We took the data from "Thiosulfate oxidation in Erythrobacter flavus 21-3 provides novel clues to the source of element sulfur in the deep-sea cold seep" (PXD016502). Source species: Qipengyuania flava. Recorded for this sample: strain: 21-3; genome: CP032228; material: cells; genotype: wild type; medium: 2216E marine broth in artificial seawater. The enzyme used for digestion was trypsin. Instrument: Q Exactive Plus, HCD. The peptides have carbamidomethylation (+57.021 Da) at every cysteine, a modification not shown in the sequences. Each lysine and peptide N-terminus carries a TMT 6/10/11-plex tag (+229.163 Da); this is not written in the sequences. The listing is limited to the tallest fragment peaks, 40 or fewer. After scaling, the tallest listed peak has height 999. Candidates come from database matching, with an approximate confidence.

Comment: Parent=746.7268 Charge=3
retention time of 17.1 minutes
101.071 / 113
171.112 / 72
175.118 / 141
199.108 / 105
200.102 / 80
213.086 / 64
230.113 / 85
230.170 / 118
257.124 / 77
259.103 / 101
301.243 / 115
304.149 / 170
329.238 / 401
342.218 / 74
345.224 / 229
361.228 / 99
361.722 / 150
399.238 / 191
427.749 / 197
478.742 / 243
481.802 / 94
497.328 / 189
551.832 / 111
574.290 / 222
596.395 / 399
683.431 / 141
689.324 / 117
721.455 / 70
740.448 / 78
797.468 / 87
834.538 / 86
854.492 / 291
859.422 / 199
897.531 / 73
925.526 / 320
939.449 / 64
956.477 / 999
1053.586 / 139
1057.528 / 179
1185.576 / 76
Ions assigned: y1 +R (175.118); y3 +AV (345.224); y5 +ND (574.290); y6 +D (689.324); y8 +GL (859.422); y9 +P (956.477); y9^2+ (478.742); y10 +T (1057.528); y11 +Q (1185.576); b1 +V (329.238); b3 +PA (497.328); b4 +V (596.395); b5 +S (683.431); b6 +G (740.448); b7 +G (797.468); b8 +G (854.492); b9 +A (925.526); b10 +Q (1053.586); y9-NH3 (939.449); a1 (301.243); a9 (897.531); internal AV (171.112); internal TP (199.108); internal AQ (200.102); internal QT (230.113); internal QQ (257.124); internal SGGG (259.103); Q immonium (101.071); whole tag (230.170)
Best candidate: VPAVSGGGAQQTPGLDNDAVR
Match probability: 99%
Modified residues: only the fixed ones | Precursor mass error: -0.8 ppm | Share of listed intensity explained: 81% | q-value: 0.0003 | Organism: Qipengyuania flava